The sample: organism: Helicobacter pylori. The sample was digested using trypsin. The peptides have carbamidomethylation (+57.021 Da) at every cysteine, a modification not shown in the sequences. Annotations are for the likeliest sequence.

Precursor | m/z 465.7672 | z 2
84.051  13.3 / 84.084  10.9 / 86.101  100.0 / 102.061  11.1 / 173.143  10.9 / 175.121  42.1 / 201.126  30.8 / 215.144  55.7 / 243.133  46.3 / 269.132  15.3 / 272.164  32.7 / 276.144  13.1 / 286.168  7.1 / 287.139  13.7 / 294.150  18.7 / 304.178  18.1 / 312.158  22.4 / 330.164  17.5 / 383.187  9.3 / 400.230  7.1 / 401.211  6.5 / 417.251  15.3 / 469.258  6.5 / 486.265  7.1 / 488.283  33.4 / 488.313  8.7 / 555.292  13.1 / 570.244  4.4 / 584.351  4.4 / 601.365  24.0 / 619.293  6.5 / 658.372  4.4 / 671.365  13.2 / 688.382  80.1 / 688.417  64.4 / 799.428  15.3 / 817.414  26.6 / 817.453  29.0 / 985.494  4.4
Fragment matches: y1+ = 175.121, b2+ = 243.133, y2-NH3+ = 287.139, b3-H2O+ = 312.158, b3+ = 330.164, y3+ = 417.251, y4+ = 488.283, y5-NH3+ = 584.351, y5+ = 601.365, y6-NH3+ = 671.365, y7-H2O+ = 799.428, y7+ = 817.453
Proposed peptide: IESLAIER
Confidence in the match: high, 99%
PTMs: none; Molecular formula: C40H71N11O14; Monoisotopic mass: 929.5182 Da; Precursor error: +1.8 ppm; Bonds covered: 6 of 7; Protein match: Serine hydroxymethyltransferase (glyA, P56089); Residues whose order the peaks leave open: I6-E7